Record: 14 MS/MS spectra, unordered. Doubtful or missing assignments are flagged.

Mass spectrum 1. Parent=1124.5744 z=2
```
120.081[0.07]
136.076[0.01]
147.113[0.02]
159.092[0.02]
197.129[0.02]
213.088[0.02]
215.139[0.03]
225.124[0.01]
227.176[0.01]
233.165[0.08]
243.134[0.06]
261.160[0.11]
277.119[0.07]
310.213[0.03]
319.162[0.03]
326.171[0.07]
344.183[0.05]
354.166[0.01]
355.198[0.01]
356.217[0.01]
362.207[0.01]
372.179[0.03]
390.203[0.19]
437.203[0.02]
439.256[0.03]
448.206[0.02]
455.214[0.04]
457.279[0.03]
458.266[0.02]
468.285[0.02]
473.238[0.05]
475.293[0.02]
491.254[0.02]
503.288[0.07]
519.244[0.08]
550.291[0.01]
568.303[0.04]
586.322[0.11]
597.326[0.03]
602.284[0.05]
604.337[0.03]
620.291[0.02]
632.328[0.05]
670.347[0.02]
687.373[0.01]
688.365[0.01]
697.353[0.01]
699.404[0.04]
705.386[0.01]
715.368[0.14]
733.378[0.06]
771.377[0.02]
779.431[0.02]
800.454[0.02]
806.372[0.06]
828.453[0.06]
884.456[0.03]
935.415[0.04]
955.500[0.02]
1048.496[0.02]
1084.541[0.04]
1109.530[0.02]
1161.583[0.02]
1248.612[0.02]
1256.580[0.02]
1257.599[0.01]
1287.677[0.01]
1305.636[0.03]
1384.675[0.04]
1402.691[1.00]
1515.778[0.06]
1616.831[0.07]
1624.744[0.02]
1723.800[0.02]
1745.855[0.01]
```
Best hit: LFELETIPGSLIEC[+71.0371]IAEGDK
Estimated confidence: 90%
Fragment assignments:
| m/z | ion |
|---|---|
| 147.11 | y1 |
| 319.16 | y3 |
| 448.21 | y4 |
| 519.24 | y5 |
| 806.37 | y7 |
| 935.42 | y8 |
| 1048.50 | y9 |
| 1161.58 | y10 |
| 1248.61 | y11 |
| 1305.64 | y12 |
| 1402.69 | y13 |
| 1515.78 | y14 |
| 1745.86 | y16 |
| 261.16 | b2 |
| 390.20 | b3 |
| 503.29 | b4 |
| 632.33 | b5 |
| 733.38 | b6 |
| 1616.83 | b14 |
| 1384.68 | y13-H2O |
| 715.37 | b6-H2O |
| 828.45 | b7-H2O |
| 233.17 | a2 |
| 362.21 | a3 |
| 475.29 | a4 |
| 604.34 | a5 |
| 705.39 | a6 |
| 197.13 | int. TI-H2O |
| 215.14 | int. TI |
| 225.12 | int. EL-H2O |
| 227.18 | int. LI |
| 243.13 | int. EL |
| 277.12 | int. FE |
| 326.17 | int. LET-H2O |
| 344.18 | int. LET |
| 354.17 | int. ELE-H2O |
| 355.20 | int. IPGS |
| 356.22 | int. LIE |
| 372.18 | int. ELE |
| 468.29 | int. PGSLI |
| 597.33 | int. PGSLIE |
| 120.08 | imm F |

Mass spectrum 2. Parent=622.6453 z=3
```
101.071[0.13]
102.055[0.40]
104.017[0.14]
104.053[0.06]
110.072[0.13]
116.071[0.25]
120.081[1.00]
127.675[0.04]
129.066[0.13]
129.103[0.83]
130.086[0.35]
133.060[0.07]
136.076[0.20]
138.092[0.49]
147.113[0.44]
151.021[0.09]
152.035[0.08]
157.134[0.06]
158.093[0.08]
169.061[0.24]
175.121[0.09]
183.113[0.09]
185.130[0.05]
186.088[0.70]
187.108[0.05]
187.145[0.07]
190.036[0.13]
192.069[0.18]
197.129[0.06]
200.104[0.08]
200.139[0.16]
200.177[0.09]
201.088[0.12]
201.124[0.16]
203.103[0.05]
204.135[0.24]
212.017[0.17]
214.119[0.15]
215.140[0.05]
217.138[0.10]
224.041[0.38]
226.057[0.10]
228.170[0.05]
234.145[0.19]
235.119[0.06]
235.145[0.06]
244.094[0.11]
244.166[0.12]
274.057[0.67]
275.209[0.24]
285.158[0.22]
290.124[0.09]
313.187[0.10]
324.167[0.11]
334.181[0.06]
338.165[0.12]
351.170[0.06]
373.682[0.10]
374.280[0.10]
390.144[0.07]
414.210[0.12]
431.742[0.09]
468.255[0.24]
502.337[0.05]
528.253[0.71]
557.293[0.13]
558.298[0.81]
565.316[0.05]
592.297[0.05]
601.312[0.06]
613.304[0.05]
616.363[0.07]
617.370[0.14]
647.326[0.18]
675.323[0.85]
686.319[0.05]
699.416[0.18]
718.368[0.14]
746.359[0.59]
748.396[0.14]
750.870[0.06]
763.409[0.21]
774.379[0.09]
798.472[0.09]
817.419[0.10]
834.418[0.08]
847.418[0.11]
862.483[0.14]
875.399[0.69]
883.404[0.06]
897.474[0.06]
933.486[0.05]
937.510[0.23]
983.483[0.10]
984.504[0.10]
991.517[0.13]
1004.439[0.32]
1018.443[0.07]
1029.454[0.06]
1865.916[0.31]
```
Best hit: RQENFAEEVM[Oxidation]NQVKK
Estimated confidence: 99%
Modified residues: oxidation on M10
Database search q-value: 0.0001
Fragment assignments:
| m/z | ion |
|---|---|
| 147.11 | y1 |
| 275.21 | y2 |
| 374.28 | y3 |
| 502.34 | y4 |
| 763.41 | y6 |
| 862.48 | y7 |
| 431.74 | y7^2 |
| 991.52 | y8 |
| 414.21 | b3 |
| 528.25 | b4 |
| 675.32 | b5 |
| 338.17 | b5^2 |
| 746.36 | b6 |
| 373.68 | b6^2 |
| 875.40 | b7 |
| 1004.44 | b8 |
| 129.10 | y1-H2O |
| 130.09 | y1-NH3 |
| 699.42 | y6-CH4SO |
| 647.33 | a5 |
| 718.37 | a6 |
| 601.31 | precursor-CH4SO^3 |
| 1865.92 | precursor |
| 390.14 | int. M[Oxidation]NQ |
| 101.07 | imm Q |
| 102.06 | imm E |
| 104.05 | imm M |
| 120.08 | imm F |

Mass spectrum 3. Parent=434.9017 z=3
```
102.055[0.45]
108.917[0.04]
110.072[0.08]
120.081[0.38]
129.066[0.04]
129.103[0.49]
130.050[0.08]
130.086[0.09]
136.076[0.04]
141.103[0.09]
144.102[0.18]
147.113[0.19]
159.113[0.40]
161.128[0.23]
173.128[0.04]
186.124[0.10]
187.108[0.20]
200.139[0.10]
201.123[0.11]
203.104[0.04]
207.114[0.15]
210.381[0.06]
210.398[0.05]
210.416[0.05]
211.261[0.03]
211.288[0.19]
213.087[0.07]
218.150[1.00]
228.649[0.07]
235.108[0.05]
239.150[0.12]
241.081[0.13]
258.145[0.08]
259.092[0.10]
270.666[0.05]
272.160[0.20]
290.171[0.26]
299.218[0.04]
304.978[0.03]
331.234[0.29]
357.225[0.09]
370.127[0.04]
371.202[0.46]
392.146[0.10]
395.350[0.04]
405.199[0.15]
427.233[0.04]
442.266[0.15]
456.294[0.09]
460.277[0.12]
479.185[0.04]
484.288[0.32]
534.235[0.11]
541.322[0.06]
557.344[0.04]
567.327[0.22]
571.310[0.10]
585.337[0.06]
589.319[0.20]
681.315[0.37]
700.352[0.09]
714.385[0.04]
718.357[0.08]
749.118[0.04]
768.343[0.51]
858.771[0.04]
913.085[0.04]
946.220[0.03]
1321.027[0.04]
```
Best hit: EKGLSQEALEAK
Estimated confidence: 25%
Alternatives: EKGLSQAELAEK - 20%; EKGLSQEALAEK - 20%; other - 35%
The order of two neighbouring residues is in doubt.
Fragment assignments (top candidate):
| m/z | ion |
|---|---|
| 147.11 | y1 |
| 218.15 | y2 |
| 460.28 | y4 |
| 258.15 | b2 |
| 129.10 | y1-H2O |
| 130.09 | y1-NH3 |
| 200.14 | y2-H2O |
| 201.12 | y2-NH3 |
| 442.27 | y4-H2O |
| 102.06 | a1 |

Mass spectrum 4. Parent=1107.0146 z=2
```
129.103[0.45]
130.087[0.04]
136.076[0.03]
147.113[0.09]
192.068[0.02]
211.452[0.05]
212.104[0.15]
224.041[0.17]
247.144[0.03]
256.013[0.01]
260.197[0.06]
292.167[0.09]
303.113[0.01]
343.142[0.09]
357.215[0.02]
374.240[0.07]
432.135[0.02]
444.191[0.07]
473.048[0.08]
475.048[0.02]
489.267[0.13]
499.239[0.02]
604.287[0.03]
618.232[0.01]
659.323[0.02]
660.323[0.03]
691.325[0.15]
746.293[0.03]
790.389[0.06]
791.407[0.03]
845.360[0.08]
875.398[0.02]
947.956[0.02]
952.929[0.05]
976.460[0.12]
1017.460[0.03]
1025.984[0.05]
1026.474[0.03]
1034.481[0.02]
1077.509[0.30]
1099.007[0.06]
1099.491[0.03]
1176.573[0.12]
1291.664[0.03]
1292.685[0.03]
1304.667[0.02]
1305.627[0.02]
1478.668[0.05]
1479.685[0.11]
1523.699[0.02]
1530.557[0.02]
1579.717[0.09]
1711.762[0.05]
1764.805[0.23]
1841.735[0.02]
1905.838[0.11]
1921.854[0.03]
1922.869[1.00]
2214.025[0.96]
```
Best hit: YKPNMTC[+71.0371]QVTGEVSDDNLK
Estimated confidence: 90%
Fragment assignments:
| m/z | ion |
|---|---|
| 147.11 | y1 |
| 260.20 | y2 |
| 374.24 | y3 |
| 489.27 | y4 |
| 604.29 | y5 |
| 691.33 | y6 |
| 790.39 | y7 |
| 976.46 | y9 |
| 1077.51 | y10 |
| 1176.57 | y11 |
| 1478.67 | y13 |
| 1579.72 | y14 |
| 1921.85 | y17 |
| 292.17 | b2 |
| 129.10 | y1-H2O |
| 130.09 | y1-NH3 |
| 357.22 | y3-NH3 |
| 952.93 | y17-NH3^2 |
| 343.14 | int. PNM |
| 432.14 | int. SDDN |
| 444.19 | int. PNMT |
| 746.29 | int. PNMTC[+71.0371]Q |
| 136.08 | imm Y |

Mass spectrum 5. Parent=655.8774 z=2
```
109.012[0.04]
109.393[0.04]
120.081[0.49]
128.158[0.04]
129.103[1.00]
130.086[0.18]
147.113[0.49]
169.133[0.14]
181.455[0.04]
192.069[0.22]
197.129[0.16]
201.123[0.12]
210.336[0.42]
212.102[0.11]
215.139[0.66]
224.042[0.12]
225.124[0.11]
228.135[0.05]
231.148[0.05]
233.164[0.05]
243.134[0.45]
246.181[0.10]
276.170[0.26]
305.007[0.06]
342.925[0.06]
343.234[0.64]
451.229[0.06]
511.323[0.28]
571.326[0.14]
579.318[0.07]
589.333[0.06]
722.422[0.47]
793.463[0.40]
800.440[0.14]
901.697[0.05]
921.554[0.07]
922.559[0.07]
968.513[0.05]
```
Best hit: ELFKAPNPAPVK
Estimated confidence: 99%
Modified residues: none
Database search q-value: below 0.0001
Fragment assignments:
| m/z | ion |
|---|---|
| 147.11 | y1 |
| 246.18 | y2 |
| 343.23 | y3 |
| 511.32 | y5 |
| 722.42 | y7 |
| 793.46 | y8 |
| 921.55 | y9 |
| 243.13 | b2 |
| 589.33 | b5 |
| 800.44 | b7 |
| 968.51 | b9 |
| 129.10 | y1-H2O |
| 130.09 | y1-NH3 |
| 225.12 | b2-H2O |
| 571.33 | b5-H2O |
| 215.14 | a2 |
| 169.13 | int. PV-CO |
| 197.13 | int. PV |
| 212.10 | int. PN |
| 276.17 | int. FK |
| 120.08 | imm F |
| 922.56 | y9 M+1 |

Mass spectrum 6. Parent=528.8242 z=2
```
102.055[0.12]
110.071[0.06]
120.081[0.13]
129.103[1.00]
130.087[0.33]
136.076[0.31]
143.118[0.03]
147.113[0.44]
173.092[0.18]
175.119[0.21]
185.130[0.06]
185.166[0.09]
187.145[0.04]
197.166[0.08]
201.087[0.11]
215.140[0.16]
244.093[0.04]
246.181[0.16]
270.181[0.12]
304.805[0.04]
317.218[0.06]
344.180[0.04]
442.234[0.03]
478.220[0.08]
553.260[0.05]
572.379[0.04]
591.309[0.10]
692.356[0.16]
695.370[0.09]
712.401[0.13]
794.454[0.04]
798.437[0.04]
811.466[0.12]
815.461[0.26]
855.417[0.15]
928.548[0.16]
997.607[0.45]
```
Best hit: KLQDLNVVK
Estimated confidence: 99%
Modified residues: none
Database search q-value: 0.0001
Fragment assignments:
| m/z | ion |
|---|---|
| 147.11 | y1 |
| 246.18 | y2 |
| 572.38 | y5 |
| 815.46 | y7 |
| 928.55 | y8 |
| 712.40 | b6 |
| 811.47 | b7 |
| 129.10 | y1-H2O |
| 130.09 | y1-NH3 |
| 798.44 | y7-NH3 |
| 695.37 | b6-NH3 |
| 794.45 | b7-NH3 |
| 442.23 | int. DLNV |

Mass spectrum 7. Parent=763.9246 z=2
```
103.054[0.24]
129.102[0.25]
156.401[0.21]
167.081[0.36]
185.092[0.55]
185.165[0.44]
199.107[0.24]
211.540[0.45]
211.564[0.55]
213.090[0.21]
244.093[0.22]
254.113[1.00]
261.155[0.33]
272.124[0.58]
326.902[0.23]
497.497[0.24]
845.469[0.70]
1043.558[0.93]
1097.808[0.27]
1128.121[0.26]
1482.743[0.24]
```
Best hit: VLPSSPTPTTATINK
Estimated confidence: 60%
Alternatives: other - 40%
Fragment assignments:
| m/z | ion |
|---|---|
| 261.16 | y2 |
| 845.47 | y8 |
| 1043.56 | y10 |
| 129.10 | y1-H2O |
| 185.17 | a2 |
| 254.11 | int. PSS-H2O |
| 272.12 | int. PSS |

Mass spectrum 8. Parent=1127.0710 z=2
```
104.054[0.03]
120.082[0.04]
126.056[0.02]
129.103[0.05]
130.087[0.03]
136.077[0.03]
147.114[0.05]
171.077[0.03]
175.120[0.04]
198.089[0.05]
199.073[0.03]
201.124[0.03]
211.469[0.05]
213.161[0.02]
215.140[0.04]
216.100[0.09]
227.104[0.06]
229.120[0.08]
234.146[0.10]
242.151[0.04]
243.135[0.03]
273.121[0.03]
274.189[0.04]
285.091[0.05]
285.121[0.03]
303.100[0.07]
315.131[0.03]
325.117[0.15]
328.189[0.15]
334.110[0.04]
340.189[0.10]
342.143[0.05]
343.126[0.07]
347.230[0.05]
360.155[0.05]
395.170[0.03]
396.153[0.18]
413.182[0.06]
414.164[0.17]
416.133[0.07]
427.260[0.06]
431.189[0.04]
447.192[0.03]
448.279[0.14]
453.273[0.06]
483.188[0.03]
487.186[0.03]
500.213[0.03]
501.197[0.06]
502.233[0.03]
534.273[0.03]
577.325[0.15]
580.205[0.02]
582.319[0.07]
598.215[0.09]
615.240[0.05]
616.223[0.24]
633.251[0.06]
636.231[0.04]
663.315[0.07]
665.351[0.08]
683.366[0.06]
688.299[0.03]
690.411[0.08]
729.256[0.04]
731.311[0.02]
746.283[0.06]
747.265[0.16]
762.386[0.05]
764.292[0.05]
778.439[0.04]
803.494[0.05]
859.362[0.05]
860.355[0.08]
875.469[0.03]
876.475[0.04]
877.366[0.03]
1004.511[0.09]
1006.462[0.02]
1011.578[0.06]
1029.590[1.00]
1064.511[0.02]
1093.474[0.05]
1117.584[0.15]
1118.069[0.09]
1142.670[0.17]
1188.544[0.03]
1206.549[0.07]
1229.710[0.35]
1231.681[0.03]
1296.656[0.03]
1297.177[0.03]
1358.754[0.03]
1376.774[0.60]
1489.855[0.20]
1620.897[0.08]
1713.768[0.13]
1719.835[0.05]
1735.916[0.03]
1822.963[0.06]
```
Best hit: QSGSASDMIFSIPELIETLSK
Estimated confidence: 99%
Modified residues: none
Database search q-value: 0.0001
Fragment assignments:
| m/z | ion |
|---|---|
| 147.11 | y1 |
| 234.15 | y2 |
| 347.23 | y3 |
| 448.28 | y4 |
| 577.33 | y5 |
| 690.41 | y6 |
| 803.49 | y7 |
| 1029.59 | y9 |
| 1142.67 | y10 |
| 1229.71 | y11 |
| 1376.77 | y12 |
| 1489.86 | y13 |
| 1620.90 | y14 |
| 1735.92 | y15 |
| 1822.96 | y16 |
| 216.10 | b2 |
| 273.12 | b3 |
| 360.16 | b4 |
| 431.19 | b5 |
| 633.25 | b7 |
| 764.29 | b8 |
| 877.37 | b9 |
| 129.10 | y1-H2O |
| 130.09 | y1-NH3 |
| 1011.58 | y9-H2O |
| 1358.75 | y12-H2O |
| 198.09 | b2-H2O |
| 199.07 | b2-NH3 |
| 342.14 | b4-H2O |
| 343.13 | b4-NH3 |
| 413.18 | b5-H2O |
| 414.16 | b5-NH3 |
| 500.21 | b6-H2O |
| 501.20 | b6-NH3 |
| 615.24 | b7-H2O |
| 616.22 | b7-NH3 |
| 746.28 | b8-H2O |
| 747.27 | b8-NH3 |
| 859.36 | b9-H2O |
| 860.36 | b9-NH3 |
| 1093.47 | b11-H2O |
| 1206.55 | b12-H2O |
| 1118.07 | precursor-H2O^2 |
| 201.12 | int. SI |
| 215.14 | int. TL |
| 227.10 | int. PE |
| 243.14 | int. EL |
| 334.11 | int. SDM |
| 340.19 | int. IPE |
| 447.19 | int. SDMI |
| 453.27 | int. IPEL |
| 582.32 | int. PELIE |
| 683.37 | int. PELIET |
| 104.05 | imm M |
| 120.08 | imm F |

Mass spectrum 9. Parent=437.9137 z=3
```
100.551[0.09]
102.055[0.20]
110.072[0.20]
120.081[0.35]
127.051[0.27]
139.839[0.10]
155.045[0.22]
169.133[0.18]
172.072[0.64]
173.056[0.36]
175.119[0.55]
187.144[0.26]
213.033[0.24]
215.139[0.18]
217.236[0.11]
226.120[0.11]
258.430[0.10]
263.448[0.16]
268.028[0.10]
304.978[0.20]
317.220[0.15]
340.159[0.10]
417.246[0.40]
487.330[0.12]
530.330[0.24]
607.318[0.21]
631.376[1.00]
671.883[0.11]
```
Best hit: GNVVDPVTLIER
Estimated confidence: 90%
Modified residues: none
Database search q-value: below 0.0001
Fragment assignments:
| m/z | ion |
|---|---|
| 175.12 | y1 |
| 417.25 | y3 |
| 530.33 | y4 |
| 631.38 | y5 |
| 172.07 | b2 |
| 155.05 | b2-NH3 |
| 187.14 | int. TL-CO |
| 215.14 | int. TL |
| 102.06 | imm E |

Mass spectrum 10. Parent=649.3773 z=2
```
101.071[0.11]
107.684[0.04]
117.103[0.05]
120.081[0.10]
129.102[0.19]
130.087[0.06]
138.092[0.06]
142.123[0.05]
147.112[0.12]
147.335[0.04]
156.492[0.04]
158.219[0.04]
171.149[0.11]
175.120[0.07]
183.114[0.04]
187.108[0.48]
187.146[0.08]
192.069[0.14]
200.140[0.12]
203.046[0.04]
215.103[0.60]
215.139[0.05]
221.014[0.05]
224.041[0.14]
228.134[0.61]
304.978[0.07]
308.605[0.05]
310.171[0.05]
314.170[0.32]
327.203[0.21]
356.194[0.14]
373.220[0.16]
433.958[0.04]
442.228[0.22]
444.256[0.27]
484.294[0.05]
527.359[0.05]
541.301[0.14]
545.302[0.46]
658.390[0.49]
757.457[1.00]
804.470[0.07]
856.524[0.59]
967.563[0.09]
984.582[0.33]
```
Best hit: DVVQVVITAPTR
Estimated confidence: 99%
Modified residues: none
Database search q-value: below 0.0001
Fragment assignments:
| m/z | ion |
|---|---|
| 175.12 | y1 |
| 373.22 | y3 |
| 444.26 | y4 |
| 545.30 | y5 |
| 658.39 | y6 |
| 757.46 | y7 |
| 856.52 | y8 |
| 984.58 | y9 |
| 215.10 | b2 |
| 314.17 | b3 |
| 442.23 | b4 |
| 541.30 | b5 |
| 356.19 | y3-NH3 |
| 967.56 | y9-NH3 |
| 187.11 | a2 |
| 187.15 | int. IT-CO |
| 200.14 | int. VQ-CO |
| 215.14 | int. IT |
| 228.13 | int. VQ |
| 327.20 | int. VVQ |
| 101.07 | imm Q |

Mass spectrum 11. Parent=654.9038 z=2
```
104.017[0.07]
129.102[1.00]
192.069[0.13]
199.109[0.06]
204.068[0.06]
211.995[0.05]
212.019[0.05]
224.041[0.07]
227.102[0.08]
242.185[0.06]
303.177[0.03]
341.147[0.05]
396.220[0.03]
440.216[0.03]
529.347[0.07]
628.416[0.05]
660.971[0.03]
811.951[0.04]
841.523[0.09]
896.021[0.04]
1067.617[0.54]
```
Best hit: IKPENVVIIGAR
Estimated confidence: 90%
Modified residues: none
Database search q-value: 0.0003
Fragment assignments:
| m/z | ion |
|---|---|
| 303.18 | y3 |
| 529.35 | y5 |
| 628.42 | y6 |
| 841.52 | y8 |
| 1067.62 | y10 |
| 242.19 | b2 |
| 341.15 | int. PEN |
| 440.22 | int. PENV |

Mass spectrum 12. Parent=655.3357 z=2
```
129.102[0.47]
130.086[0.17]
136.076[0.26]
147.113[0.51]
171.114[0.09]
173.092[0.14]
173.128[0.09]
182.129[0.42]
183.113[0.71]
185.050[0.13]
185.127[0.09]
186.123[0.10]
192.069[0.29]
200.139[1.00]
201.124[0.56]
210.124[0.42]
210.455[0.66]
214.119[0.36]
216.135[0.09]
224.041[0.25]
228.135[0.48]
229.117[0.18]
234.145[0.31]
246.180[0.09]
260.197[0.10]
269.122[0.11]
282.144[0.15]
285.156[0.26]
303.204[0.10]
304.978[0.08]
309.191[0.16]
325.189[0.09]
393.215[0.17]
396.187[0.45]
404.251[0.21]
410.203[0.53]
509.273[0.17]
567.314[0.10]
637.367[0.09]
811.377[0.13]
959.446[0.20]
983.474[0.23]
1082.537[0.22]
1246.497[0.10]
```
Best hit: QVVTAEDYAVSK
Estimated confidence: 99%
Modified residues: none
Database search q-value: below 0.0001
Fragment assignments:
| m/z | ion |
|---|---|
| 147.11 | y1 |
| 234.15 | y2 |
| 404.25 | y4 |
| 567.31 | y5 |
| 811.38 | y7 |
| 983.47 | y9 |
| 1082.54 | y10 |
| 228.14 | b2 |
| 129.10 | y1-H2O |
| 130.09 | y1-NH3 |
| 216.14 | y2-H2O |
| 210.12 | b2-H2O |
| 309.19 | b3-H2O |
| 959.45 | b9-H2O |
| 200.14 | a2 |
| 136.08 | imm Y |

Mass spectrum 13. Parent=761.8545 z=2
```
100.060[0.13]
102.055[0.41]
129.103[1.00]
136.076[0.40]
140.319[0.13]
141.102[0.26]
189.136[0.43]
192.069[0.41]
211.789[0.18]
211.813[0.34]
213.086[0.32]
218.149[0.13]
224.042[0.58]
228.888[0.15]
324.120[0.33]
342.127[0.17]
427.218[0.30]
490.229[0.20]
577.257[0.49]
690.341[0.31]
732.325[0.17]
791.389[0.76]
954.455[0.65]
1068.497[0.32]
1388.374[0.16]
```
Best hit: [Gln->pyro-Glu]-QTEINYTLSAEDR
Estimated confidence: 99%
Modified residues: cyclisation to pyroglutamate on the N-terminus
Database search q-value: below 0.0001
Fragment assignments:
| m/z | ion |
|---|---|
| 490.23 | y4 |
| 577.26 | y5 |
| 690.34 | y6 |
| 791.39 | y7 |
| 954.46 | y8 |
| 1068.50 | y9 |
| 213.09 | b2 |
| 342.13 | b3 |
| 732.33 | b6 |
| 324.12 | b3-H2O |
| 102.06 | imm E |
| 136.08 | imm Y |

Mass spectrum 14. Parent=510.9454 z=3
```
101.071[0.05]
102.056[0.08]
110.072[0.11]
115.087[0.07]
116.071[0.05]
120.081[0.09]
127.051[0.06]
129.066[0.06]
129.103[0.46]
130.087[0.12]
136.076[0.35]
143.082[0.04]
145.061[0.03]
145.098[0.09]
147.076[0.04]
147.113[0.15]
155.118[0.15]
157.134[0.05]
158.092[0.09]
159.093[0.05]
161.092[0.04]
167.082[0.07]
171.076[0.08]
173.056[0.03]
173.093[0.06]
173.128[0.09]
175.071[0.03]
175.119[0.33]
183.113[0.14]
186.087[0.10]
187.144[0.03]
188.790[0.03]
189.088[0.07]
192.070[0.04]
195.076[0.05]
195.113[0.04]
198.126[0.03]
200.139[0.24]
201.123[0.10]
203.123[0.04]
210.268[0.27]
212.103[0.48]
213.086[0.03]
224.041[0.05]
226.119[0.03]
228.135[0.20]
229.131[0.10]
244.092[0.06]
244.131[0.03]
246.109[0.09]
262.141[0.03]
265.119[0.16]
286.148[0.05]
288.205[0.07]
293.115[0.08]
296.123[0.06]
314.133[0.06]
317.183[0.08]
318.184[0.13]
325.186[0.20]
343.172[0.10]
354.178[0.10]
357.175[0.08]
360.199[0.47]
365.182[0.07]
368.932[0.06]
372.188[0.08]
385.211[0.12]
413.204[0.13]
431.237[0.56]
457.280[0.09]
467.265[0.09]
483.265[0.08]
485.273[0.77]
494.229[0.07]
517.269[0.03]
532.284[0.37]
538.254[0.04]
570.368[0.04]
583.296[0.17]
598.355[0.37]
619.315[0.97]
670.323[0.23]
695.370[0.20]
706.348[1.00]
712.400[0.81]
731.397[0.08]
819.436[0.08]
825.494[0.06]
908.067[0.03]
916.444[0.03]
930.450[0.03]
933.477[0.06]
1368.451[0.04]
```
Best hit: KAGDIINISSTAGQR
Estimated confidence: 99%
Modified residues: none
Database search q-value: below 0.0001
Fragment assignments:
| m/z | ion |
|---|---|
| 175.12 | y1 |
| 360.20 | y3 |
| 431.24 | y4 |
| 532.28 | y5 |
| 619.32 | y6 |
| 706.35 | y7 |
| 819.44 | y8 |
| 933.48 | y9 |
| 200.14 | b2 |
| 372.19 | b4 |
| 485.27 | b5 |
| 598.36 | b6 |
| 712.40 | b7 |
| 158.09 | y1-NH3 |
| 286.15 | y2-NH3 |
| 343.17 | y3-NH3 |
| 916.44 | y9-NH3 |
| 183.11 | b2-NH3 |
| 354.18 | b4-H2O |
| 467.27 | b5-H2O |
| 695.37 | b7-NH3 |
| 457.28 | a5 |
| 129.07 | int. AG |
| 145.06 | int. GD-CO |
| 145.10 | int. TA-CO |
| 147.08 | int. SS-CO |
| 161.09 | int. ST-CO |
| 171.08 | int. ST-H2O |
| 173.06 | int. GD |
| 173.09 | int. TA |
| 173.13 | int. IS-CO |
| 175.07 | int. SS |
| 186.09 | int. GQ |
| 189.09 | int. ST |
| 201.12 | int. IS |
| 228.14 | int. IN |
| 244.09 | int. AGD |
| 357.18 | int. AGDI |
| 101.07 | imm Q |

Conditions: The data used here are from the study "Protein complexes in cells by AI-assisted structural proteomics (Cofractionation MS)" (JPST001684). Source organism: Bacillus subtilis subsp. subtilis str. 168. Protease for the digest: trypsin. The measurements were made on Q Exactive.